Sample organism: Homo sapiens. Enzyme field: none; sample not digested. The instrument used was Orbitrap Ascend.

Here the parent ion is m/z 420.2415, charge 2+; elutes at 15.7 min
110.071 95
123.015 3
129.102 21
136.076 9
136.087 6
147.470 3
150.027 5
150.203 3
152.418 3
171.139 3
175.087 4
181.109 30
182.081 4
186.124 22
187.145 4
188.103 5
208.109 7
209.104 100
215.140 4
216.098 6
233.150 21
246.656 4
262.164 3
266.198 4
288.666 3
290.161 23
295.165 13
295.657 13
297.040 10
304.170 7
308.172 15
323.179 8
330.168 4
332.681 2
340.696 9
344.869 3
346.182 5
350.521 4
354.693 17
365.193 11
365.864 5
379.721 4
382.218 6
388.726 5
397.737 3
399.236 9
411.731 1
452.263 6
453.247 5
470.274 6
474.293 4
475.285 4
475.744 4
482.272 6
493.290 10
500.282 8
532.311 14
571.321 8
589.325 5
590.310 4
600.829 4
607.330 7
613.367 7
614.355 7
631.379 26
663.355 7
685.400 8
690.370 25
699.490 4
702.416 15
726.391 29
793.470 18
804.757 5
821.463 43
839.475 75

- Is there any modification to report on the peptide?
  The answer is no.

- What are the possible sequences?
  1. HAVGKNTL | firm

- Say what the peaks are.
  110.071: H immonium | 181.109: a2 | 186.124: int GK | 188.103: int NT-CO | 209.104: b2 | 215.140: y2-H2O | 216.098: int NT | 233.150: y2 | 290.161: b3-H2O | 295.165: b6-H2O++ | 295.657: b6-NH3++ | 304.170: b6++ | 308.172: b3 | 330.168: y3-NH3 | 346.182: b7-NH3++ | 354.693: b7++ | 365.193: b4 | 399.236: int VGKN | 411.731: precursor-NH3++ | 475.285: y4 | 493.290: b5 | 532.311: y5 | 589.325: b6-H2O | 590.310: b6-NH3 | 607.330: b6 | 613.367: y6-H2O | 614.355: y6-NH3 | 631.379: y6 | 690.370: b7-H2O | 702.416: y7 | 839.475: precursor

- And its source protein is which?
  Dolichyl-diphosphooligosaccharide--protein glycosyltransferase 48 kDa subunit (DDOST, P39656), residues 235 to 242.

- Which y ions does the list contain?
  y2, y4, y5, y6 and y7.

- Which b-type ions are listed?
  b2, b3, b4, b5, b6 and b7.